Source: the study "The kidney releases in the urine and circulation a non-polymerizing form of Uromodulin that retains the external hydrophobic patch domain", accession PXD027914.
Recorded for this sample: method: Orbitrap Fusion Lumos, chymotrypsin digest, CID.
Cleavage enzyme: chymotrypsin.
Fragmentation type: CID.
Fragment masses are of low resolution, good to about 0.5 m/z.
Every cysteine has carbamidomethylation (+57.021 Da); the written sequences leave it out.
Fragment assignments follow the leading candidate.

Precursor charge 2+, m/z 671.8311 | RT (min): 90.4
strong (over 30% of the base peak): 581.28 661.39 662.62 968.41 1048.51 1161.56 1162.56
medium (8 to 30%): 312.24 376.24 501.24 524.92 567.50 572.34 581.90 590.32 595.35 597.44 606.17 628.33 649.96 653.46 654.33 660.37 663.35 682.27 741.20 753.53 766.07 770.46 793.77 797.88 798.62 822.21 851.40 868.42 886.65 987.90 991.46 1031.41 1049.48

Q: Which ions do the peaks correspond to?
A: 312.24 b3+, 572.34 b5-H2O+, 590.32 b5+, 595.35 y5+, 661.39 b6+, 662.62 precursor-H2O++, 682.27 y6+, 851.40 y8-NH3+, 868.42 y8+, 991.46 b9+, 1031.41 y9+, 1048.51 b10+, 1049.48 b10+ M+1, 1161.56 b11+, 1162.56 b11+ M+1

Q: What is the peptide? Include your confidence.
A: VVIYDASDQGLY, probability 0.99

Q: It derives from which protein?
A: 3-mercaptopyruvate sulfurtransferase (MPST, P25325), residues 97 to 108.

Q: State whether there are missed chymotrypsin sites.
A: Count: 2. Location: after Y4 and L11.

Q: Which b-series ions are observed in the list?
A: b3, b5, b6, b9, b10 and b11.

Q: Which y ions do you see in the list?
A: y5, y6, y8 and y9.